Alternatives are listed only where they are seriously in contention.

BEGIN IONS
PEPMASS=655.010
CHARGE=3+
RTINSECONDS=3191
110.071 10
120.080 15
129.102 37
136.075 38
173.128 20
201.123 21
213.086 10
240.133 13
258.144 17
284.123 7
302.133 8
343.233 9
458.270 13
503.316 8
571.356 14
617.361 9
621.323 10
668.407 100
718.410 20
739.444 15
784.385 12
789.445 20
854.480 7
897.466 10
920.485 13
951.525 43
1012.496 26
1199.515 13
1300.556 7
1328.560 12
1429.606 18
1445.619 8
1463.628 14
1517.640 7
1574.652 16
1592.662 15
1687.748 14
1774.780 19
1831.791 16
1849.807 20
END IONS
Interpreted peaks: y5 571.36, y6 668.41, y7 739.44, y9 951.53, b5 621.32, b6 784.39, b7 897.47, b8 1012.50, int. LS-CO 173.13, int. LS 201.12, int. DP 213.09, int. KE-H2O 240.13, int. KE 258.14, int. PDA 284.12, imm. Y 136.08
Peptide call: TKEVYYLDPDAPLSRPV
Est. probability: 98%
Formula: C90H139N21O28
Calculated mass: 1962.0098 Da
Explained intensity: 51%
Backbone bonds with an ion: 7 of 16
Taxon: Bos taurus
Observed mass: 1962.008 Da
Order not fixed by the main ion series: T1-Y5, P9-D10, L13-V17

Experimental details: Species: Bos taurus. Digestion enzyme: none used.